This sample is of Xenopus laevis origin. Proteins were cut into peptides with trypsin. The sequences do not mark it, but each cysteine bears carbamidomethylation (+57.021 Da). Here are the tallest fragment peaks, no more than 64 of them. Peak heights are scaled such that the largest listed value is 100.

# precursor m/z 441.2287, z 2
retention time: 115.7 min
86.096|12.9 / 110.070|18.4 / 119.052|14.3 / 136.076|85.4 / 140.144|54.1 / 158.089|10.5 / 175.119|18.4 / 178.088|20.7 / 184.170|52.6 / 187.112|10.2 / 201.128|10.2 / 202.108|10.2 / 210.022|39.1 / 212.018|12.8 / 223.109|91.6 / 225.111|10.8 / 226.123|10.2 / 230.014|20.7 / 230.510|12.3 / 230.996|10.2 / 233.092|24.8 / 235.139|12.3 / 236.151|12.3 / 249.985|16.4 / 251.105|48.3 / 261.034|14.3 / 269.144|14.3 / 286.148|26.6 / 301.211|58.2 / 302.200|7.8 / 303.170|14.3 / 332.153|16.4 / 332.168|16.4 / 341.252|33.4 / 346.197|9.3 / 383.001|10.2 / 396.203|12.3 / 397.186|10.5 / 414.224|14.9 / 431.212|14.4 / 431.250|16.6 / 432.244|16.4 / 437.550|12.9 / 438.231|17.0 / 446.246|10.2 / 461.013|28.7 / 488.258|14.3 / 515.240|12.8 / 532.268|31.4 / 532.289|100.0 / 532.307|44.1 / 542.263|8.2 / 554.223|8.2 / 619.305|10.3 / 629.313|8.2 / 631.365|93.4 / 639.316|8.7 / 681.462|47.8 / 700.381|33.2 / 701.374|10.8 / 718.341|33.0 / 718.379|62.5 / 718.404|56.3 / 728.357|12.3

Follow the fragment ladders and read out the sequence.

The precursor has m/z 441.2287 and charge 2+, which gives a neutral mass of 880.443 Da.

In the y series, reading runs from the C-terminus and begins at water plus a proton (19.018):
y1 175.119: +156.101 = R
y2 303.170: +128.051 = Q
y4 532.289: +229.119 = tentatively Q + T, order unknown
y5 631.365: +99.076 = V
y6 718.379: +87.014 = S
From: last y ion; to: whole peptide (MH+); difference: 163.07 = Y

Reading, N- to C-terminus: YSV[229.119 Da]QR (unresolved stretches are given as masses).

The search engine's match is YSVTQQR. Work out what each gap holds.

Gap 229.119 -> TQ (229.106)
Peptide mass: 880.440 Da (calculated).

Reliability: 99%
Annotated peaks:
y1	175.119
y2	303.170
y3	431.250
y4	532.289
y5	631.365
y6	718.379
b2	251.105
y1-NH3	158.089
y2-NH3	286.148
y3-NH3	414.224
y4-NH3	515.240
y6-H2O	700.381
y6-NH3	701.374
b2-H2O	233.092
b3-H2O	332.153
a2	223.109
internal-SV	187.112
internal-VT	201.128
imm Y	136.076